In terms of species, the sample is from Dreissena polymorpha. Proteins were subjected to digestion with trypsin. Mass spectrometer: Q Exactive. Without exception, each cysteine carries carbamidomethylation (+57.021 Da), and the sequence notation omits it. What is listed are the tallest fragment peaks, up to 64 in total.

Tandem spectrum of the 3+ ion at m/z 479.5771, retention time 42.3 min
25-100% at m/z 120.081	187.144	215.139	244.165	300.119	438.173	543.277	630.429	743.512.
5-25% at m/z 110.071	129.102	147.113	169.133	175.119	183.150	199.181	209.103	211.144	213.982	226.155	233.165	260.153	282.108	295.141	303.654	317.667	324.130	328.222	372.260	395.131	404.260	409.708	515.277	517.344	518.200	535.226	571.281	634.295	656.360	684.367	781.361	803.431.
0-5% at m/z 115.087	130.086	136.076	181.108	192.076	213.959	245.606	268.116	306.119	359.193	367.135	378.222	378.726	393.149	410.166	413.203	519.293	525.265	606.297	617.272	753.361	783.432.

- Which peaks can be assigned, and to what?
    147.11 y1 +K
  244.17 y2 +P
  359.19 y3 +D
  543.28 y5 +PS
  656.36 y6 +L
  803.43 y7 +F
  209.10 b2 +AH
  324.13 b3 +D
  438.17 b4 +N
  535.23 b5 +P
  268.12 b5 2+
  634.30 b6 +V
  781.36 b7 +F
  129.10 y1-H2O
  130.09 y1-NH3
  226.16 y2-H2O
  525.27 y5-H2O
  606.30 y11-NH3 2+
  306.12 b3-H2O
  518.20 b5-NH3
  617.27 b6-NH3
  181.11 a2
  183.15 int(LP-CO)
  211.14 int(LP)
  282.11 int(PSD-H2O)
  300.12 int(PSD)
  367.14 int(HDN)
  413.20 int(LPSD)
  110.07 immonium H
  120.08 immonium F

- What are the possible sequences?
  AHDNPVFLPSDPK - secure

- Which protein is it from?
  Lipoxygenase domain-containing protein (DPMN_013206, A0A9D4S276), residues 262 to 274; it is shared, with other genes numbering 2.

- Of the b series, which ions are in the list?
  b2, b3, b4, b5, b6 and b7.

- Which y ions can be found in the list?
  y1, y2, y3, y5, y6 and y7.